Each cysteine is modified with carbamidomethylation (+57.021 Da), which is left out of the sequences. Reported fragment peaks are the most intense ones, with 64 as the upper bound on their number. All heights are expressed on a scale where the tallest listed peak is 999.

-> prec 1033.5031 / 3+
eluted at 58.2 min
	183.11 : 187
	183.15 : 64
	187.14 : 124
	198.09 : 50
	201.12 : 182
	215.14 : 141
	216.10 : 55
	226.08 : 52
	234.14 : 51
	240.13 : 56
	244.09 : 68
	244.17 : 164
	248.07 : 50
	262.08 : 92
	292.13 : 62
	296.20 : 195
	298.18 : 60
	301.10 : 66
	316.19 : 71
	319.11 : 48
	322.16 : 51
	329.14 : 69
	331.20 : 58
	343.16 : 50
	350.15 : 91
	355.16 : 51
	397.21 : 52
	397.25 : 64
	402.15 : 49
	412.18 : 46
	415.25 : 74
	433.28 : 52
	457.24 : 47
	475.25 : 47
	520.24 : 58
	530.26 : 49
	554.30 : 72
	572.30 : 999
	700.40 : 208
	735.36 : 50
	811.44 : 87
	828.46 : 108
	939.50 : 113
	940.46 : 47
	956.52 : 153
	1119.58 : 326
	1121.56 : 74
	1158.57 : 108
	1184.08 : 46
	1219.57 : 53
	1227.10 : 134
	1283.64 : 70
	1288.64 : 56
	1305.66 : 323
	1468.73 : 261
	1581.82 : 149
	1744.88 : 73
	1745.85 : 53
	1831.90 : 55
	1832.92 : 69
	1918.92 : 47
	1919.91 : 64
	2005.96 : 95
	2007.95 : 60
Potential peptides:
1. VTLTCSASSSVSSSYLYWYQQKPGSSPK - firm
Mods: only the fixed ones | Elemental formula: C137H208N34O46S | Precursor error: +5.5 ppm | Cleavages seen: 17 of 27 | Residues the ladder does not order: V1-T2, L3-T4, C5-V11, G24-S25, P27-K28
Annotated peaks:
	183.11 : 187 "b2-H2O"
	183.15 : 64 "unassigned"
	187.14 : 124 "internal TL-CO"
	198.09 : 50 "unassigned"
	201.12 : 182 "b2"
	215.14 : 141 "internal TL"
	216.10 : 55 "unassigned"
	226.08 : 52 "unassigned"
	234.14 : 51 "unassigned"
	240.13 : 56 "unassigned"
	244.09 : 68 "unassigned"
	244.17 : 164 "y2"
	248.07 : 50 "internal CS"
	262.08 : 92 "internal TC"
	292.13 : 62 "internal YQ"
	296.20 : 195 "b3-H2O"
	298.18 : 60 "internal TLT-H2O"
	301.10 : 66 "internal CSA-H2O"
	316.19 : 71 "internal TLT"
	319.11 : 48 "internal CSA"
	322.16 : 51 "internal YW-CO"
	329.14 : 69 "internal PGSS"
	331.20 : 58 "y3"
	343.16 : 50 "unassigned"
	350.15 : 91 "internal YW"
	355.16 : 51 "unassigned"
	397.21 : 52 "unassigned"
	397.25 : 64 "b4-H2O"
	402.15 : 49 "unassigned"
	412.18 : 46 "unassigned"
	415.25 : 74 "b4"
	433.28 : 52 "unassigned"
	457.24 : 47 "y5-H2O"
	475.25 : 47 "y5"
	520.24 : 58 "unassigned"
	530.26 : 49 "unassigned"
	554.30 : 72 "y6-H2O"
	572.30 : 999 "y6"
	700.40 : 208 "y7"
	735.36 : 50 "unassigned"
	811.44 : 87 "y8-NH3"
	828.46 : 108 "y8"
	939.50 : 113 "y9-NH3"
	940.46 : 47 "unassigned"
	956.52 : 153 "y9"
	1119.58 : 326 "y10"
	1121.56 : 74 "unassigned"
	1158.57 : 108 "unassigned"
	1184.08 : 46 "unassigned"
	1219.57 : 53 "unassigned"
	1227.10 : 134 "unassigned"
	1283.64 : 70 "unassigned"
	1288.64 : 56 "y11-NH3"
	1305.66 : 323 "y11"
	1468.73 : 261 "y12"
	1581.82 : 149 "y13"
	1744.88 : 73 "y14"
	1745.85 : 53 "unassigned"
	1831.90 : 55 "y15"
	1832.92 : 69 "unassigned"
	1918.92 : 47 "y16"
	1919.91 : 64 "y16 iso1"
	2005.96 : 95 "y17"
	2007.95 : 60 "unassigned"

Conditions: The proteins underwent trypsin digestion. Peptides were fragmented with HCD and the spectra were recorded on Q Exactive.